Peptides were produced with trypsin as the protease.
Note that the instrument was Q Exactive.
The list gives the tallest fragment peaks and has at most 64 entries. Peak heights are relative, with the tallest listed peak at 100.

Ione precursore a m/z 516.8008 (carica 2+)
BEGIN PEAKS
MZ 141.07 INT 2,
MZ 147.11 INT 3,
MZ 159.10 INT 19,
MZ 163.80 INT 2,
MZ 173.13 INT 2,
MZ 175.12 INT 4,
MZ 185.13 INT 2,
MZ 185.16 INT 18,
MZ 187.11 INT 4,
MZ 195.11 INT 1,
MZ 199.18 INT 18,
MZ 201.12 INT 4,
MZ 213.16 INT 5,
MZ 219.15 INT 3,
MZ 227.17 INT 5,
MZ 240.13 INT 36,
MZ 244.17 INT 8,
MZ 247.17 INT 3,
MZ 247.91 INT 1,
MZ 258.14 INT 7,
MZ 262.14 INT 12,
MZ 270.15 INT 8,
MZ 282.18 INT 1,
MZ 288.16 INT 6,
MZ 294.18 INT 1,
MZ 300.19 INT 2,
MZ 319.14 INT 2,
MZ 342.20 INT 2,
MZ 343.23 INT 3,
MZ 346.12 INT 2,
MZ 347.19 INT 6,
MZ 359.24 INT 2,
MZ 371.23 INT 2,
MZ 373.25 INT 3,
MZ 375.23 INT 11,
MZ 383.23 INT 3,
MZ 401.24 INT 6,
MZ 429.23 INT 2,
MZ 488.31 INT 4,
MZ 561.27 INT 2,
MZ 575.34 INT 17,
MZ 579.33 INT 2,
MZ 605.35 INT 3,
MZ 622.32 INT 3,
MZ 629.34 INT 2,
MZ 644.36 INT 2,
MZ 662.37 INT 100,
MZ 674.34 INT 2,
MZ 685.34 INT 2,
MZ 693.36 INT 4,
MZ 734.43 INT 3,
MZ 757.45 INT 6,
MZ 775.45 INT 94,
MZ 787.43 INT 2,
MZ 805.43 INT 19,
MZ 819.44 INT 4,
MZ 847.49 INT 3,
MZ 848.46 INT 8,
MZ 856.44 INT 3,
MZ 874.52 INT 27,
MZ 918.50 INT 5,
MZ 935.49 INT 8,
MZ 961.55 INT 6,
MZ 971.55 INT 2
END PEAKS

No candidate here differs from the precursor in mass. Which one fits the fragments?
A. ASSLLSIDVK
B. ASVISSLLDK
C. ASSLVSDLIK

The answer is B. How many b and y ions match? 4 for A, 11 for B and 5 for C.

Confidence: 99%
Identified fragments:
141.07	b2-H2O
147.11	y1
173.13	int IS-CO
185.16	int VI-CO
187.11	int SV
199.18	int LL-CO
201.12	int IS
213.16	int VI
227.17	int LL
240.13	b3-H2O
258.14	b3
262.14	y2
270.15	int ISS-H2O
282.18	int SVI-H2O
288.16	int ISS
300.19	int SVI
342.20	int LLD
343.23	a4
371.23	b4
375.23	y3
401.24	int ISSL
429.23	int SLLD
488.31	y4
575.34	y5
644.36	y6-H2O
662.37	y6
757.45	y7-H2O
775.45	y7
874.52	y8
961.55	y9